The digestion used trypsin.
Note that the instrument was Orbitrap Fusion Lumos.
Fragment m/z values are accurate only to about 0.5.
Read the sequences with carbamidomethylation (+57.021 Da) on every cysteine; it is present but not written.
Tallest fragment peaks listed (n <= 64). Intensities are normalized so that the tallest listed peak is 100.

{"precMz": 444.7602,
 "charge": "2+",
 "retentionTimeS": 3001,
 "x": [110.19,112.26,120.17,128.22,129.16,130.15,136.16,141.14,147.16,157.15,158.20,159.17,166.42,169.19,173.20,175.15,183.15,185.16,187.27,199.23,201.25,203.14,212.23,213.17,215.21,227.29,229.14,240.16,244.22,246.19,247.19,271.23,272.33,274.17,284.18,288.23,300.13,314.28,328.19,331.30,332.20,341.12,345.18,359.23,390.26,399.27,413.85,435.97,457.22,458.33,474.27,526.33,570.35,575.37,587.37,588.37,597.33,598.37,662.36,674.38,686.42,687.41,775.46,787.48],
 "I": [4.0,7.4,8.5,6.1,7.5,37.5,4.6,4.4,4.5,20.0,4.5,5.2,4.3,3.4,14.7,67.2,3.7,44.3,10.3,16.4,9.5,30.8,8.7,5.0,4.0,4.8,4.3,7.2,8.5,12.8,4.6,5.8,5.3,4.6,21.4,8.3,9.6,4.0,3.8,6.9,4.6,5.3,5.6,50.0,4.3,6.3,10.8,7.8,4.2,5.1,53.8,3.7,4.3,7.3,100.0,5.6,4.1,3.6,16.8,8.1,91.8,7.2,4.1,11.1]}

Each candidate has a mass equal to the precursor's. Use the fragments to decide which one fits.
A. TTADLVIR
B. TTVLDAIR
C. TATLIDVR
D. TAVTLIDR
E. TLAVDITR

B fits best.

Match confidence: very high, 99%
What each peak is: 288.23 is y2; 359.23 is y3; 474.27 is y4; 587.37 is y5; 686.42 is y6; 787.48 is y7; 203.14 is b2; 157.15 is y1-H2O; 271.23 is y2-NH3; 457.22 is y4-NH3; 570.35 is y5-NH3; 185.16 is b2-H2O; 284.18 is b3-H2O; 274.17 is a3; 175.15 is y1 or a2; 588.37 is y5 isotope; 687.41 is y6 isotope